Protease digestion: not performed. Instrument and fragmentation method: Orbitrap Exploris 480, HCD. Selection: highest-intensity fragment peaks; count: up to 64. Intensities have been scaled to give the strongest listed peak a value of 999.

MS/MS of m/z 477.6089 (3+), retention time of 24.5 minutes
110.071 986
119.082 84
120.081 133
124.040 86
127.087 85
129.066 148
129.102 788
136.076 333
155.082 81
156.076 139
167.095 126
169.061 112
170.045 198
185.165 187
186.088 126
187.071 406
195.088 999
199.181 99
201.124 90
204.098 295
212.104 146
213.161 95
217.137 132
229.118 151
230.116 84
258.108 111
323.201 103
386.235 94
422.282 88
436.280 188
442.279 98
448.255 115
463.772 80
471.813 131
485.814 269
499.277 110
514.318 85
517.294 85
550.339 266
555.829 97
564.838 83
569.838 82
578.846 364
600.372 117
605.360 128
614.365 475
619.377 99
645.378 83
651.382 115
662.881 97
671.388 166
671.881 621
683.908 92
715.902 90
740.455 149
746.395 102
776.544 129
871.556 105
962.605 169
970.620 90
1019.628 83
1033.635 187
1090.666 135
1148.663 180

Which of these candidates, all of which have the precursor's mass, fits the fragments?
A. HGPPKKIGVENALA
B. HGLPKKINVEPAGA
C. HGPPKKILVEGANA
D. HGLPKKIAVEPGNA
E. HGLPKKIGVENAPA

Chosen: C (HGPPKKILVEGANA).

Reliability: firm
Assigned peaks:
110.071: Imm-H
127.087: internal-GP-28
129.066: internal-GA
155.082: internal-GP
167.095: a2
185.165: internal-LV-28
186.088: y2-18
187.071: y2-17
195.088: b2
201.124: internal-VE-28
204.098: y2
213.161: internal-LV
229.118: internal-VE
258.108: y3-17
323.201: b6^2+
436.280: b8^2+
485.814: b9^2+
499.277: b5-18
517.294: b5
550.339: b10^2+
569.838: b11-18^2+
578.846: b11^2+
605.360: b12-18^2+
614.365: b12^2+
645.378: b6
662.881: b13-17^2+
671.388: b13^2+
740.455: b7-18
871.556: b8
970.620: b9